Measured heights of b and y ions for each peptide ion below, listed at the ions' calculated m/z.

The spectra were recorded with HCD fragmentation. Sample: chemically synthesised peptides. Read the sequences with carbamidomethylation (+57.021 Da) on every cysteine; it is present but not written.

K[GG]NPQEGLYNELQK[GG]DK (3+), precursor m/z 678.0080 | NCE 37
147.1128=16 (y1)
262.1397=33 (y2)
291.6534=4 (b4²⁺)
356.1747=5 (b5²⁺)
357.1881=46 (b2)
384.6854=4 (b6²⁺)
441.2274=2 (b7²⁺)
504.2776=100 (y3)
576.2882=2 (y8²⁺)
582.2994=15 (b4)
632.3362=49 (y4)
644.3018=2 (b10²⁺)
711.3420=13 (b5)
745.4203=64 (y5)
768.3635=55 (b6)
838.4179=6 (y13²⁺)
874.4629=38 (y6)
881.4476=45 (b7)
988.5058=50 (y7)
1044.5109=8 (b8)
1151.5691=22 (y8)
1158.5538=3 (b9)
1287.5964=2 (b10)
1321.6747=5 (y10)
1450.7173=6 (y11)

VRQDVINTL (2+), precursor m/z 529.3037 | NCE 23
132.1019=10 (y1)
233.1496=55 (y2)
256.1768=2 (b2)
299.6690=2 (b5²⁺)
347.1925=21 (y3)
356.2110=5 (b6²⁺)
413.2325=19 (b7²⁺)
460.2766=6 (y4)
463.7563=74 (b8²⁺)
499.2623=7 (b4)
598.3307=47 (b5)
711.4148=100 (b6)
825.4577=77 (b7)
926.5054=19 (b8)

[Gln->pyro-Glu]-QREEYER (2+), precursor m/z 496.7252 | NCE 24
175.1190=100 (y1)
268.1404=21 (b2)
304.1616=10 (y2)
397.1830=6 (b3)
467.2249=33 (y3)
526.2256=22 (b4)
596.2675=15 (y4)
689.2889=10 (b5)
725.3101=15 (y5)
818.3315=39 (b6)

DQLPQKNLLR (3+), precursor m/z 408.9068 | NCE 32
175.1190=38 (y1)
244.0928=59 (b2)
288.2030=24 (y2)
322.2161=3 (y5²⁺)
357.1768=4 (b3)
386.2454=5 (y6²⁺)
401.2871=32 (y3)
434.7718=100 (y7²⁺)
491.3138=10 (y8²⁺)
515.3300=38 (y4)
643.4250=46 (y5)
771.4835=25 (y6)
868.5363=7 (y7)

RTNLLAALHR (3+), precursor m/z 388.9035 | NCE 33
156.5926=3 (y2²⁺)
175.1190=37 (y1)
213.1346=6 (y3²⁺)
243.1452=4 (b4²⁺)
248.6532=7 (y4²⁺)
258.1561=2 (b2)
284.1717=5 (y5²⁺)
299.6872=1 (b5²⁺)
312.1779=22 (y2)
335.2057=2 (b6²⁺)
372.1990=76 (b3)
425.2619=25 (y3)
485.2831=100 (b4)
496.2990=43 (y4)
504.8011=1 (y9²⁺)
567.3362=91 (y5)
598.3671=18 (b5)
669.4042=11 (b6)
680.4202=9 (y6)
740.4413=4 (b7)

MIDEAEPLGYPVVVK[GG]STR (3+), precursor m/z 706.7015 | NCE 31
175.1190=4 (y1)
245.1318=13 (b2)
276.1666=3 (y2)
352.7061=2 (y5²⁺)
360.1588=10 (b3)
363.1987=10 (y3)
402.2403=3 (y6²⁺)
489.2014=5 (b4)
500.3009=44 (y8²⁺)
560.2385=5 (b5)
581.8326=4 (y9²⁺)
605.3365=19 (y4)
689.2811=12 (b6)
704.4050=29 (y5)
715.4117=35 (y12²⁺)
779.9330=2 (y13²⁺)
786.3339=2 (b7)
803.4734=43 (y6)
899.4179=2 (b8)
902.5418=16 (y7)
937.4863=1 (y16²⁺)
956.4393=13 (b9)
999.5945=100 (y8)
1119.5027=6 (b10)
1162.6578=6 (y9)
1219.6793=13 (y10)
1332.7634=2 (y11)
1429.8162=10 (y12)

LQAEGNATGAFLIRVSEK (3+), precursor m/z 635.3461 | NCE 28
147.1128=5 (y1)
242.1499=35 (b2)
313.1870=7 (b3)
442.2296=2 (b4)
560.3297=4 (y10²⁺)
610.8535=6 (y11²⁺)
618.3569=3 (y5)
646.3721=5 (y12²⁺)
703.3936=6 (y13²⁺)
731.4410=2 (y6)
731.9042=21 (y14²⁺)
796.4255=18 (y15²⁺)
831.9441=100 (y16²⁺)
844.5251=3 (y7)
895.9734=4 (y17²⁺)
991.5935=4 (y8)
1119.6521=5 (y10)
1220.6997=4 (y11)

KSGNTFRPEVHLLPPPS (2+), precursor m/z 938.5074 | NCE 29
203.1026=12 (y2)
300.1554=30 (y3)
397.2082=100 (y4)
510.2922=2 (y5)
627.3229=8 (b11²⁺)
683.8649=8 (b12²⁺)
740.4070=16 (b13²⁺)
788.9333=13 (b14²⁺)
791.4158=1 (b7)
837.4597=4 (b15²⁺)
1017.5112=1 (b9)
1116.5796=1 (b10)
1253.6385=2 (b11)
1366.7227=5 (b12)
1479.8066=50 (b13)
1576.8595=1 (b14)

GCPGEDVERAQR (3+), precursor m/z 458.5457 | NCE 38
175.1190=15 (y1)
218.0594=13 (b2)
265.6615=6 (y4²⁺)
303.1775=2 (y2)
330.1828=1 (y5²⁺)
374.2146=7 (y3)
379.7170=33 (y6²⁺)
437.2305=14 (y7²⁺)
501.7518=7 (y8²⁺)
530.2625=45 (y9²⁺)
578.7889=100 (y10²⁺)
758.4268=1 (y6)
1059.5178=1 (y9)

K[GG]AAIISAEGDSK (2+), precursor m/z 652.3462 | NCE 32
147.1128=6 (y1)
234.1448=29 (y2)
314.1823=25 (b2)
349.1718=6 (y3)
385.2194=46 (b3)
406.1932=24 (y4)
498.3035=26 (b4)
535.2358=17 (y5)
606.2729=19 (y6)
611.3875=12 (b5)
693.3050=64 (y7)
698.4196=3 (b6)
769.4567=3 (b7)
806.3890=77 (y8)
898.4993=2 (b8)
919.4731=45 (y9)
990.5102=100 (y10)
1061.5474=34 (y11)
1070.5476=4 (b10)

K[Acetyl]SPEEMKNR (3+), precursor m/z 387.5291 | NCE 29
175.1190=6 (y1)
209.1321=1 (y3²⁺)
258.1448=12 (b2)
274.6523=9 (y4²⁺)
289.1619=14 (y2)
339.1736=2 (y5²⁺)
355.1976=1 (b3)
403.6949=9 (y6²⁺)
417.2568=21 (y3)
452.2213=100 (y7²⁺)
484.2402=3 (b4)
495.7373=38 (y8²⁺)
548.2973=20 (y4)
613.2828=2 (b5)
677.3399=37 (y5)
806.3825=34 (y6)